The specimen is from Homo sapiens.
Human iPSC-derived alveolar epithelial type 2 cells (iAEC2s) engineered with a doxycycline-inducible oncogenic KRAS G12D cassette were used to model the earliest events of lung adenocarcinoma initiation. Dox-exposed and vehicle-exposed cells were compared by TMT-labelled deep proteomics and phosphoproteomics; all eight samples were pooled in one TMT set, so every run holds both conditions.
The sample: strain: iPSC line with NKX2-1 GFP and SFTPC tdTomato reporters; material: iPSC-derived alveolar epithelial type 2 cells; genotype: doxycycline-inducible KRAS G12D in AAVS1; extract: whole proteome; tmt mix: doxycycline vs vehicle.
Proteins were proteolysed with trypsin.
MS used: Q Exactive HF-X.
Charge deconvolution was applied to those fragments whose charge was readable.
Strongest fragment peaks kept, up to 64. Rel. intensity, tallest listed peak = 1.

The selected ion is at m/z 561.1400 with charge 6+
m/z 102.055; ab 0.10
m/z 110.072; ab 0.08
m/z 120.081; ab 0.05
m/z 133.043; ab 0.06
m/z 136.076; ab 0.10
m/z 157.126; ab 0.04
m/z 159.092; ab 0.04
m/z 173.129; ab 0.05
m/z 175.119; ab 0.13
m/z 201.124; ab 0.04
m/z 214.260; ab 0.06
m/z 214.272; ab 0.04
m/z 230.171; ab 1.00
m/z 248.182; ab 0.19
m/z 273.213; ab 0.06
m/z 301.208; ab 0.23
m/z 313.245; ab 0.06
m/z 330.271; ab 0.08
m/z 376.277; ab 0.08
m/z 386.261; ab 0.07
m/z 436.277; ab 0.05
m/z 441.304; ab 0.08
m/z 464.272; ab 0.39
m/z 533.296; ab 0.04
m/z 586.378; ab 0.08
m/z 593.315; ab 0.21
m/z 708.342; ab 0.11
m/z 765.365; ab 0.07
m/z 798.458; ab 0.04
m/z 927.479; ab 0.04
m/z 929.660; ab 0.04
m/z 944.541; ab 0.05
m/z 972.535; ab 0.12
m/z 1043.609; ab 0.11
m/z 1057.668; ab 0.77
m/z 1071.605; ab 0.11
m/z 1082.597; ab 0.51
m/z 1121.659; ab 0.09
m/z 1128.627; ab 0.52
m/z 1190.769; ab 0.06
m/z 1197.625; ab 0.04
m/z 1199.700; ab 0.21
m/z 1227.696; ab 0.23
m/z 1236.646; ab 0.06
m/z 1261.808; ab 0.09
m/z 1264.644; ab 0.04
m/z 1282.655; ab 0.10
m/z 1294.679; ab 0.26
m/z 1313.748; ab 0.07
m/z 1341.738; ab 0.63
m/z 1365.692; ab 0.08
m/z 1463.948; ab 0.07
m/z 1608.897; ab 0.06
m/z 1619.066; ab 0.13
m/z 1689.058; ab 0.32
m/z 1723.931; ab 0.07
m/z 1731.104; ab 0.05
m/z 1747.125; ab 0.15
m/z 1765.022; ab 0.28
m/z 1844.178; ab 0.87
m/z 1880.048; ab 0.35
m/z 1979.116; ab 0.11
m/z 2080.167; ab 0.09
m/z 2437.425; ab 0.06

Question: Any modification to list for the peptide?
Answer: Yes. Modification(s): a TMT 6/10/11-plex tag on the N-terminus, carbamidomethylation on C6, a TMT 6/10/11-plex tag on K7, a TMT 6/10/11-plex tag on K12 and a TMT 6/10/11-plex tag on K17.

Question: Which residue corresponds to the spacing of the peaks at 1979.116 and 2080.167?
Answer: The interval measures 101.051 and matches threonine (T), residue mass 101.048.

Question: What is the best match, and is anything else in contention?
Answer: (+229.16)-AYEDGC(+57.02)K(+229.16)TVDLK(+229.16)PDWGK(+229.16)GYSR
Assignment confidence: very strong, 99%
Also possible: none in contention

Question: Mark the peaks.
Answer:
  175.119 y1 +R
  1082.597 y7
  1197.625 y8 +D
  1294.679 y9 +P
  1765.022 y11 +LK(+229.16)
  1880.048 y12 +D
  1979.116 y13 +V
  2080.167 y14 +T
  2437.425 y15 +K(+229.16)
  301.208 b1 +(+229.16)-A
  464.272 b2 +Y
  593.315 b3 +E
  708.342 b4 +D
  765.365 b5 +G
  1282.655 b7 +C(+57.02)K(+229.16)
  1264.644 b7-H2O
  1365.692 b8-H2O
  273.213 a1
  436.277 a2
  586.378 internal DLK(+229.16)
  102.055 immonium E
  133.043 immonium C(cam)
  136.076 immonium Y
  159.092 immonium W
  230.171 intact tag

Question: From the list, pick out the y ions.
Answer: y1, y7, y8, y9, y11, y12, y13, y14 and y15.

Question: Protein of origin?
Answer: Stress-induced-phosphoprotein 1 (STIP1, P31948), residues 57 to 77.

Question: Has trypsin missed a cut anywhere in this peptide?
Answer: The count is 2, after K7 and K17.